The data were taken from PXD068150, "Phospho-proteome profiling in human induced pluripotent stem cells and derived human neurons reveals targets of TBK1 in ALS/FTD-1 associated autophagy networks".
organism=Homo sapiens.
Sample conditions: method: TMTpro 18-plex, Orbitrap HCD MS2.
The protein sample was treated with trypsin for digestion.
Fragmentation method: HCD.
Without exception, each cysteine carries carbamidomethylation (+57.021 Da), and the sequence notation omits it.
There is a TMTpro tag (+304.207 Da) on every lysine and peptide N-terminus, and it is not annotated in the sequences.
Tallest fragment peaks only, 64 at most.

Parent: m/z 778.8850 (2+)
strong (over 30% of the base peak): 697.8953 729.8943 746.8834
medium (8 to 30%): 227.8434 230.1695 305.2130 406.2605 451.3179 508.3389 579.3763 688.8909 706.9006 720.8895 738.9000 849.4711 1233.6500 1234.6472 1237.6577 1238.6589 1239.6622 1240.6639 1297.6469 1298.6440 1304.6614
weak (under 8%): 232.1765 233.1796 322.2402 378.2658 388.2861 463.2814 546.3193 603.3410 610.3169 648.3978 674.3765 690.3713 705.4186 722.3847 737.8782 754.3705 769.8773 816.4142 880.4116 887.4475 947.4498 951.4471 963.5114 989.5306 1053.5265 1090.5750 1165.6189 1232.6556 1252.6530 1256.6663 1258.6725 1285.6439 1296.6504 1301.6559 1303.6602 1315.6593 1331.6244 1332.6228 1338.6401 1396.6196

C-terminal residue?
Lysine (K).

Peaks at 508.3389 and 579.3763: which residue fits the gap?
The peaks are 71.0374 apart, matching alanine (A) with residue mass 71.0371.

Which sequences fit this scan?
- TGM(ox)GSGS(ph)AGK (very strong)

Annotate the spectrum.
451.3179: y1 +K
508.3389: y2 +G
579.3763: y3 +A
947.4498: y7
406.2605: b1 +T
463.2814: b2 +G
610.3169: b3 +M(ox)
754.3705: b5 +GS
648.3978: y4-H3PO4
705.4186: y5-H3PO4
849.4711: y7-H3PO4
1053.5265: y9-H3PO4
546.3193: b3-CH4SO
603.3410: b4-CH4SO
690.3713: b5-CH4SO
880.4116: b7-H3PO4
951.4471: b8-H3PO4
378.2658: a1
729.8943: parent-H3PO4²⁺
746.8834: parent-CH4SO²⁺
769.8773: parent-H2O²⁺
305.2130: whole tag